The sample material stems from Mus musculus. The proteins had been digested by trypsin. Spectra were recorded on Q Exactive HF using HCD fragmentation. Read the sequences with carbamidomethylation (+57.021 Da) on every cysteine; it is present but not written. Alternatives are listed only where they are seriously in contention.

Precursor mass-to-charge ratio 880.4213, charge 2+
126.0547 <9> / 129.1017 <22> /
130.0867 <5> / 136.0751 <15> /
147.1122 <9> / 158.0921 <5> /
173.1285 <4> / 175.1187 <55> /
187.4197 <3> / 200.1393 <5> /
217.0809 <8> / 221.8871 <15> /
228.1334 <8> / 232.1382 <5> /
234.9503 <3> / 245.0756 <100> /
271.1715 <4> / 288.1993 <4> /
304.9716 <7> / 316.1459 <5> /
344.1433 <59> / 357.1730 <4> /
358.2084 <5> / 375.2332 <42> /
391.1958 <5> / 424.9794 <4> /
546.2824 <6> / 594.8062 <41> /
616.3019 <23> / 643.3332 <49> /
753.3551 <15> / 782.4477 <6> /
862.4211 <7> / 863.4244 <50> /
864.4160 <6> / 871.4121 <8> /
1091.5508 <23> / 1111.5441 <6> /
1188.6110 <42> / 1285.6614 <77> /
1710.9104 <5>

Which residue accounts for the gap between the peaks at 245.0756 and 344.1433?
Gap 99.0677: valine (V), residue mass 99.0684.

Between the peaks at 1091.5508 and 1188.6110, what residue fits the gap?
The difference is 97.0602, which corresponds to proline (P), residue mass 97.0528.

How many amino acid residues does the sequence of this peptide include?
15 residues in total.

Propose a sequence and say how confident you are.
DEVMPPPLQHPQTDR [99%]

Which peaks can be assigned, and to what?
175.1187 [y1], 391.1958 [y3], 616.3019 [y5], 753.3551 [y6], 1091.5508 [y9], 546.2824 [y9++], 1188.6110 [y10], 594.8062 [y10++], 1285.6614 [y11], 643.3332 [y11++], 245.0756 [b2], 344.1433 [b3], 158.0921 [y1-NH3], 217.0809 [a2], 316.1459 [a3], 871.4121 [precursor-H2O++]

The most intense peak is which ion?
m/z 245.0756 is assigned as b2, that is, the first 2 residues (DE), charge 1+.

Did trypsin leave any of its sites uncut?
No missed cleavages.

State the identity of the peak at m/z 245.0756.
At m/z 245.0756: b2, corresponding to the first 2 residues (DE), charge 1+.

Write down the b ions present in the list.
b2 and b3.